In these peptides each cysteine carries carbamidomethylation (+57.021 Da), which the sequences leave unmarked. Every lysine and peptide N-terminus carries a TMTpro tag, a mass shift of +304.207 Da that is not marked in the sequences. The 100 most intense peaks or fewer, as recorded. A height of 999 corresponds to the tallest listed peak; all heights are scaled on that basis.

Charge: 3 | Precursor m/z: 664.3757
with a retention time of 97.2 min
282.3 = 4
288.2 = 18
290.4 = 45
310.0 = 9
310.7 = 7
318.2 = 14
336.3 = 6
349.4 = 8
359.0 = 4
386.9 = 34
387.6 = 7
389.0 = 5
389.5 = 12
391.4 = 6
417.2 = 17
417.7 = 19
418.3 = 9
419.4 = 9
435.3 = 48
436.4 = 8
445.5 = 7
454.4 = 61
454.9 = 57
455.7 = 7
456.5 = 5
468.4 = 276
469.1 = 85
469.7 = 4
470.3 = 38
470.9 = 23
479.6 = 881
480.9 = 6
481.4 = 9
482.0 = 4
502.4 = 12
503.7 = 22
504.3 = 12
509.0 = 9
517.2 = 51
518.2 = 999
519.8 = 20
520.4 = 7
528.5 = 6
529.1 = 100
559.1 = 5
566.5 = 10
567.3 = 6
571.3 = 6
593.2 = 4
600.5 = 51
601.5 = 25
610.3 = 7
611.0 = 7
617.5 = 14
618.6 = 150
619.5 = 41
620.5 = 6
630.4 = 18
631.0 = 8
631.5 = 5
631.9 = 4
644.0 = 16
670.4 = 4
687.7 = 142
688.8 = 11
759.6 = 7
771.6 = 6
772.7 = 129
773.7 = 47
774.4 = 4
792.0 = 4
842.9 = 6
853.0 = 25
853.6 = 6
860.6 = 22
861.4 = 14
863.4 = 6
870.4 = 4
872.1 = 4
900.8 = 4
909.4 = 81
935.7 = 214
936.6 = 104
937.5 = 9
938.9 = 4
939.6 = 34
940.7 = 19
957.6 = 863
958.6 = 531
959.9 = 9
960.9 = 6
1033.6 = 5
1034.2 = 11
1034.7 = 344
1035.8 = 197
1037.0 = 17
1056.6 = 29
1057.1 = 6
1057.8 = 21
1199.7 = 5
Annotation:
mz,ion
518.2,b7++
479.6,y8++
957.6,y8+
958.6,y8+ 13C
1034.7,b7+
468.4,b6++
935.7,b6+
1035.8,b7+ 13C
618.6,b3+
687.7,y12++
772.7,b5+
936.6,b6+ 13C
529.1,y9++
909.4,b14++
600.5,b3-H2O+
773.7,b5+ 13C
619.5,b3+ 13C
386.9,b5++
939.6,y8-H2O+
1056.6,y9+
601.5,b3-H2O+ 13C
860.6,y7+
940.7,y8-H2O+ 13C
Peptide: LVTPGYVPTEQDVLR (99%)
Modified residues: only the fixed ones
Theoretical neutral mass: 1990.1060 Da
Mass error: -0.4 ppm
Intensity explained: 84%
Bond coverage: 6 of 14
Protein: Guanine nucleotide-binding protein G(t) subunit alpha-1 (Gnat1, P20612)
Organism: Mus musculus
Observed mass: 1990.105 Da
Stretches of unproven order: L1-T3, P4-G5, T9-L14

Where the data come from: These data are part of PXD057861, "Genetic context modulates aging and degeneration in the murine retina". Species sampled: Mus musculus. Sample conditions: material: retina; mixed conditions: nine mouse strains at 4, 12 and 18 months, both sexes, plus pooled carrier channel. The proteins underwent trypsin digestion. The fragmentation method was CID, and the measurements were made on Orbitrap Eclipse. MS2 resolution: low (0.5 m/z tolerance).